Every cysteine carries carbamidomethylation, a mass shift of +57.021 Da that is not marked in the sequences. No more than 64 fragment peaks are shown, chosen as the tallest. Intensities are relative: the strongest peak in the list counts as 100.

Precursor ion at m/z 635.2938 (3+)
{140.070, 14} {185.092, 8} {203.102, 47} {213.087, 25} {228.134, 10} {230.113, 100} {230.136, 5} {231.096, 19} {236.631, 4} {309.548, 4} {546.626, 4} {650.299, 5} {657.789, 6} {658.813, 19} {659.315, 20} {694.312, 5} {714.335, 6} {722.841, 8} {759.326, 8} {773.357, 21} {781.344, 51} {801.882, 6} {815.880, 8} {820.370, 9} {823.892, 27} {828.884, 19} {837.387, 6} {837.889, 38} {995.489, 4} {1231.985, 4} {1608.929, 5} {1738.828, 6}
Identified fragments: 203.102 is a2; 213.087 is b2-H2O; 230.113 is y2; 231.096 is b2; 650.299 is y13-NH3 2+; 658.813 is y13 2+; 659.315 is y13 2+ isotope; 714.335 is y14-NH3 2+; 722.841 is y14 2+; 773.357 is y15 2+; 781.344 is b15 2+; 828.884 is b16-H2O 2+; 837.387 is y16 2+; 837.889 is b16 2+; 995.489 is b10
Best candidate: TEQTQPAAPAKPTSDIPN with a calcium ion in place of two protons (+37.947 Da); the site is not settled (confidence 40%)
Observed mass: 1902.860 Da

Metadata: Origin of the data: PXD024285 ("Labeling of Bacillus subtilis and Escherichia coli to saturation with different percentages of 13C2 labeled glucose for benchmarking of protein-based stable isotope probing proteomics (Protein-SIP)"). The study covers Escherichia coli and Bacillus subtilis subsp. subtilis 6051-HGW. Sample conditions: strain: K12; material: cells; medium: M9 minimal medium with glucose; treatment: glucose-2-13C labeling; dose: 0% 13C2 glucose (natural abundance). Protein digestion was performed with trypsin. Spectra from Q Exactive Plus, fragmentation method HCD.